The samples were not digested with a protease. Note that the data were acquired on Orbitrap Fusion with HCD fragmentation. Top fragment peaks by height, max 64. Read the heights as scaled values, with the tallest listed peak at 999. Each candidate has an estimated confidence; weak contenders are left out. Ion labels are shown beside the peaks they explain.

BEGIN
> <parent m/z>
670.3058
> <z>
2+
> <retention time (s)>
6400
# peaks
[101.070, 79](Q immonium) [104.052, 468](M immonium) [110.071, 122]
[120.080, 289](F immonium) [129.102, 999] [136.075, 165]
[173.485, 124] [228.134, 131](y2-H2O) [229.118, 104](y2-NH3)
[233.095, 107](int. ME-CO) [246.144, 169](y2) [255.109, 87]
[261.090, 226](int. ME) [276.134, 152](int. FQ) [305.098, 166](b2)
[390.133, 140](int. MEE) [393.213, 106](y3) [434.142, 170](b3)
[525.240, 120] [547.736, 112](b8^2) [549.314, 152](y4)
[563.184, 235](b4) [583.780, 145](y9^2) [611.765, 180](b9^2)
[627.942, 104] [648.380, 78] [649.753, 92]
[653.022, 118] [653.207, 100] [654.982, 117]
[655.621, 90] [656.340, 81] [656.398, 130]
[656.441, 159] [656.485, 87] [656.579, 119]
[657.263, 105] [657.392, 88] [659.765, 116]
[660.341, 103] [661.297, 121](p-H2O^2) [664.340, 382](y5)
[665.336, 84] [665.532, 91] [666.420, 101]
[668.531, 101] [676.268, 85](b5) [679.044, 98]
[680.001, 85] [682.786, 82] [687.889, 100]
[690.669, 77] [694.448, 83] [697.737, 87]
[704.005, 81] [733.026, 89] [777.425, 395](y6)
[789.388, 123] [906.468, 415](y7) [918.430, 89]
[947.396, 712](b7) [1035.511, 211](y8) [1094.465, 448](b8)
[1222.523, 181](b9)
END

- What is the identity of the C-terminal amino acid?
  V, valine.

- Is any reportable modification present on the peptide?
  Yes. Modification entry: acetylation on the N-terminus.

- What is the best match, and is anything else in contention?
  [Acetyl]-MMEEIDRFQV
Confidence: almost certain, 99%